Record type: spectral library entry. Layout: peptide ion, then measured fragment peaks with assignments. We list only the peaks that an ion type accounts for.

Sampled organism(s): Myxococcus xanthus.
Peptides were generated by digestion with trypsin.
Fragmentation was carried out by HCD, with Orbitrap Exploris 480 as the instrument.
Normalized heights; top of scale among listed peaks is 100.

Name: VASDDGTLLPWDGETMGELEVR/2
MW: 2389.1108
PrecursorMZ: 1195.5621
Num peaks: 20
274.186 3 y2
516.310 2 y4
628.255 4 b7-H2O
702.364 4 y6
731.355 2 a8
741.341 9 b8-H2O
759.350 7 b8
759.842 2 y13(2+)
833.411 2 y7
854.422 8 b9-H2O
872.433 7 b9
934.462 3 y8
1120.527 9 y10
1235.552 5 y11
1421.644 2 y12
1500.677 2 y13-H2O
1501.667 2 y13-NH3
1518.687 100 y13
1631.773 15 y14
1744.870 5 y15
Certainty: 0.98

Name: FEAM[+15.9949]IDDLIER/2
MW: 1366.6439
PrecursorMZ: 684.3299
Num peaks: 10
277.117 60 b2
304.164 18 y2
348.158 26 b3
530.333 17 y4
645.357 28 y5
760.383 84 y6
873.465 100 y7
1020.511 25 y8
1027.542 53 y9-CH4SO
1091.544 61 y9
Certainty: 0.99

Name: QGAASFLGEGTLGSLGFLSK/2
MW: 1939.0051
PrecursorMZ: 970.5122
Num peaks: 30
257.124 22 b3
310.153 11 b4-H2O
311.134 18 b4-NH3
328.162 10 b4
347.231 16 y3
398.170 9 b5-NH3
494.297 7 y4
544.255 8 b6-H2O
545.240 13 b6-NH3
551.318 22 y5
657.334 7 b7-H2O
658.329 12 b7-NH3
664.406 11 y6
675.354 9 b7
715.344 8 b8-NH3
751.444 10 y7
808.456 33 y8
861.418 6 b9
921.539 20 y9
961.504 48 precursor-H2O(2+)
1022.593 7 y10
1079.608 41 y11
1208.647 16 y12
1247.672 6 y13-H2O
1248.670 6 y13-NH3
1265.676 100 y13
1378.759 42 y14
1525.823 21 y15
1612.871 19 y16
1683.920 9 y17
Certainty: 0.99